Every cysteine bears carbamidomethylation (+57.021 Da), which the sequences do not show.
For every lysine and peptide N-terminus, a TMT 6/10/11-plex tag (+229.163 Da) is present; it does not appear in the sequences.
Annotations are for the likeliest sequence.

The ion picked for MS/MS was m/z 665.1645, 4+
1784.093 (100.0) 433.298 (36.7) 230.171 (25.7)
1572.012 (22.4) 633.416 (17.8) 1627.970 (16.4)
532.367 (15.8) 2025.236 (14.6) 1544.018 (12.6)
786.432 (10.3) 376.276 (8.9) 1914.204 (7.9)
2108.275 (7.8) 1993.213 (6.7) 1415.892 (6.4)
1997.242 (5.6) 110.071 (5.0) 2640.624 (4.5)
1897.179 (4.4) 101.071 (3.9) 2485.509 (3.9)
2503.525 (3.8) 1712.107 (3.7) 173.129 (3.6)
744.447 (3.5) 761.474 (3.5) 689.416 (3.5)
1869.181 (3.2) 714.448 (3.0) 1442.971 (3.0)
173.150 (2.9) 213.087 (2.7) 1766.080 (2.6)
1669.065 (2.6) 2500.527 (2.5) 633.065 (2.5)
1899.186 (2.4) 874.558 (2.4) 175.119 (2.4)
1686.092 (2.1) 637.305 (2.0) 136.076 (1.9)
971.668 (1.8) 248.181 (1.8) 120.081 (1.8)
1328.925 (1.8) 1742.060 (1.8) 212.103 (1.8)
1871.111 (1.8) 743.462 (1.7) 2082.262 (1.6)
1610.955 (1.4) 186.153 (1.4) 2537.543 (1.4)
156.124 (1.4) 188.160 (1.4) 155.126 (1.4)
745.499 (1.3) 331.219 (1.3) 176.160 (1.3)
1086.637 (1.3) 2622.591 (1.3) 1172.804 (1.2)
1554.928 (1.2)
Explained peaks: y1 (376.28) | y2 (433.30) | y3 (532.37) | y4 (633.42) | y5 (761.47) | y6 (874.56) | y8 (1086.64) | b1 (331.22) | b3 (745.50) | b5 (971.67) | b6 (1328.93) | b8 (1442.97) | b9 (1572.01) | b10 (1669.07) | b11 (1784.09) | b12 (1897.18) | b12^3 (633.07) | b13 (2025.24) | y5-18 (743.46) | y5-17 (744.45) | b11-18 (1766.08) | b14-18 (2108.28) | a9 (1544.02) | a12 (1869.18) | a13 (1997.24) | internal-PD (213.09) | Q immonium (101.07) | cleaved tag (230.17)
Hits:
#1 TGKLLKGGEPDLQTVGK - 99%
Modifications: only the fixed ones
Molecular formula: C108[13C]16H213N25[15N]4O33
Monoisotopic mass: 2656.6299 Da
Mass error: -0.4 ppm
Intensity explained: 72%
Bonds covered: 13 of 16
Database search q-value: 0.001
Neutral mass: 2656.629 Da

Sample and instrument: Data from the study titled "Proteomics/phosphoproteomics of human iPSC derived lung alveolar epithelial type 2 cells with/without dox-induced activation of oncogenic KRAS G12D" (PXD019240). The origin of the sample is Homo sapiens. Conditions of this sample: strain: iPSC line with NKX2-1 GFP and SFTPC tdTomato reporters; material: iPSC-derived alveolar epithelial type 2 cells; genotype: doxycycline-inducible KRAS G12D in AAVS1; extract: whole proteome; tmt mix: doxycycline vs vehicle. The proteins had been digested by trypsin. The instrument was Q Exactive HF-X. The software merged each recognised isotope cluster into one peak at charge 1.